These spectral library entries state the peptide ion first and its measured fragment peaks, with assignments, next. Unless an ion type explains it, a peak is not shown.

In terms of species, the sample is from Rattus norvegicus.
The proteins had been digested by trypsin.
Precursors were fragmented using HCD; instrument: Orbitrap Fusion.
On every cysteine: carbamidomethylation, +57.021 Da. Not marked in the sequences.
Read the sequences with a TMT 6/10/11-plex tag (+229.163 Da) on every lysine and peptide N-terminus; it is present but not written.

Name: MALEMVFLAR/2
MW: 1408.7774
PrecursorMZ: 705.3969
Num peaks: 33
120.0805 56 immonium F
157.1333 4 int(AL-CO)
158.0921 11 y1-NH3
175.1186 40 y1
185.1279 4 int(AL)
229.1293 7 y2-NH3
230.1699 100 whole tag
233.1648 6 int(FL-CO)
246.1560 5 y2
261.1592 7 int(FL)
314.1715 4 int(ALE)
333.2156 10 a1
342.2131 7 y3-NH3
361.2108 20 b1
432.2477 14 b2
445.2107 4 int(ALEM)
489.2815 3 y4-NH3
506.3081 5 y4
517.3381 4 a3
545.3315 16 b3
646.3768 6 a4
674.3748 57 b4
736.4175 13 y6
777.4221 5 a5
805.4153 58 b5
865.4587 6 y7
876.4879 4 a6
904.4831 41 b6
978.5444 10 y8
1023.5500 4 a7
1049.5802 24 y9
1051.5503 19 b7
1164.6346 4 b8
Confidence: almost certain, 99%

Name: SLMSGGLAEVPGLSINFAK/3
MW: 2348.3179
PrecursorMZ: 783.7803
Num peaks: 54
120.0806 6 immonium F
155.0813 19 int(PG)
173.0920 2 int(AE-CO)
173.1282 5 int(LS-CO)
183.1127 2 int(LS-H2O)
201.0868 9 int(AE)
201.1231 4 int(LS)
202.0820 2 int(SGG)
228.1341 2 int(IN)
230.1700 33 whole tag
234.1236 3 int(NF-CO)
258.1447 3 int(GLS)
262.1184 2 int(NF)
268.1654 9 int(PGL)
315.1662 4 int(SIN)
317.2024 7 b1
355.1977 11 int(PGLS)
376.2762 32 y1
402.2917 3 a2
430.2866 18 b2
447.3130 37 y2
462.2343 2 int(SINF)
533.3330 2 a3
561.3274 21 b3
582.3245 2 int(PGLSIN)
588.3533 3 y9^2
594.3817 25 y3
620.3645 2 a4
630.3483 2 b4-H2O
648.3590 11 b4
687.3704 2 b5-H2O
691.3989 5 y4-NH3
705.3807 11 b5
708.4246 37 y4
734.4072 6 a6
744.3917 3 b6-H2O
762.4019 100 b6
821.5087 10 y5
847.4913 17 a7
875.4858 48 b7
891.5156 2 y6-NH3
908.5406 19 y6
918.5280 3 a8
946.5233 38 b8
1021.6246 2 y7
1047.5710 11 a9
1057.5518 2 b9-H2O
1075.5651 64 b9
1078.6453 5 y8
1146.6370 3 a10
1157.6895 2 y9-H2O
1158.6740 3 y9-NH3
1174.6329 13 b10
1175.6982 28 y9
Confidence: almost certain, 99%

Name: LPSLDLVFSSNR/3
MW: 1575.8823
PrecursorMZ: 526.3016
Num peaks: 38
120.0803 19 immonium F
158.0919 4 y1-NH3
175.1185 10 y1
185.0915 1 int(PS)
201.1228 4 int(SL)
202.0817 1 int(SN)
207.1123 3 int(FS-CO)
229.1177 3 int(LD)
230.1697 24 whole tag
235.1071 2 int(FS)
272.1348 6 y2-NH3
289.1618 2 y2
315.2590 12 a1
343.2539 35 b1
359.1670 4 y3-NH3
376.1939 8 y3
413.2025 9 int(PSLD)
440.3067 2 b2
445.2137 2 y4-H2O
446.1989 3 y4-NH3
463.2256 31 y4
499.3438 3 a3
509.3283 10 b3-H2O
592.2831 3 y5-H2O
593.2677 6 y5-NH3
610.2939 68 y5
612.4283 3 a4
622.4144 2 b4-H2O
640.4236 10 b4
691.3507 1 y6-H2O
692.3357 1 y6-NH3
709.3623 20 y6
755.4500 100 b5
822.4458 3 y7
840.5357 3 a6
868.5335 19 b6
937.4746 2 y8
967.6029 2 b7
Confidence: almost certain, 99%

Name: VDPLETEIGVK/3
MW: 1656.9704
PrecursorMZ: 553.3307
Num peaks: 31
185.0919 3 int(DP-CO)
203.1025 5 int(ET-CO)
213.0868 9 int(DP)
230.1700 19 whole tag
231.0974 8 int(ET)
301.2437 4 a1
326.1708 1 int(DPL)
329.2386 8 b1
340.1866 1 int(PLE)
359.2495 1 y1-NH3
376.2761 50 y1
444.2656 67 b2
475.3442 23 y2
514.3551 2 y3-H2O
532.3657 100 y3
541.3186 43 b3
626.4076 14 a4
645.4497 27 y4
654.4023 49 b4
755.4499 7 a5
756.4819 2 y5-H2O
774.4919 4 y5
783.4445 37 b5
856.4973 2 a6
866.4814 20 b6-H2O
875.5398 3 y6
884.4920 11 b6
985.5397 7 a7
995.5241 5 b7-H2O
1013.5336 23 b7
1183.6376 1 b9
Confidence: almost certain, 99%